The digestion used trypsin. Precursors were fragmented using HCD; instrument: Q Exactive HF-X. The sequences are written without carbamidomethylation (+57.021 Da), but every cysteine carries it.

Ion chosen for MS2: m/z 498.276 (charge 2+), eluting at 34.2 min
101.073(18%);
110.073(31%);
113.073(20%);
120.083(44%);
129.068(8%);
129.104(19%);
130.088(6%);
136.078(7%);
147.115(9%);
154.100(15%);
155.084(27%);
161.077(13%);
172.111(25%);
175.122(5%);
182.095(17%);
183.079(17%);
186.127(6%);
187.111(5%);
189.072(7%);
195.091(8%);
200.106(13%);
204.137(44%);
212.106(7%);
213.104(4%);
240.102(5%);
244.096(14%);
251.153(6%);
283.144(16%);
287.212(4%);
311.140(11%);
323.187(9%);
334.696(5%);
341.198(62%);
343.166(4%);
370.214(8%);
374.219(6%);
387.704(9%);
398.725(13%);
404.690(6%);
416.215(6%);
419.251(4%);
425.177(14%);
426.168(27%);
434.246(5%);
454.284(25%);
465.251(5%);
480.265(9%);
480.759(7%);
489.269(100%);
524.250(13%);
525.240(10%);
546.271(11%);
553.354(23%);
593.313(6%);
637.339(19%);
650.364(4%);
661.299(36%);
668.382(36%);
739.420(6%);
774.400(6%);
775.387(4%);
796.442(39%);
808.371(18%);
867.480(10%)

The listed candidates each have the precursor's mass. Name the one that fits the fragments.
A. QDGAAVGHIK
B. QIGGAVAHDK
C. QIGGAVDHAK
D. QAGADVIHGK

The answer is D. Count of matched b and y ions: 6 for A, 3 for B, 3 for C and 14 for D.

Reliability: almost certain
Peak identities: 489.269 precursor-H2O++; 341.198 y3; 204.137 y2; 796.442 y8; 668.382 y6; 110.073 imm(H); 426.168 b5-NH3; 172.111 a2; 454.284 y4; 553.354 y5; 129.104 y1-H2O; 637.339 b7-H2O; 101.073 a1; 182.095 b2-H2O; 183.079 b2-NH3; 244.096 internal GAD; 200.106 b2; 524.250 b6-H2O; 398.725 y8++; 311.140 b4-NH3; 867.480 y9; 525.240 b6-NH3; 387.704 b8-H2O++; 147.115 y1; 323.187 y3-H2O; 129.068 internal AG; 195.091 internal HG; 370.214 y7++; 130.088 y1-NH3; 774.400 b8-H2O; 186.127 y2-H2O; 251.153 internal IH; 739.420 y7; 416.215 b9-H2O++; 434.246 y9++; 465.251 internal DVIH; 240.102 b3-NH3; 187.111 y2-NH3; 334.696 y6++; 775.387 b8-NH3; 343.166 internal GADV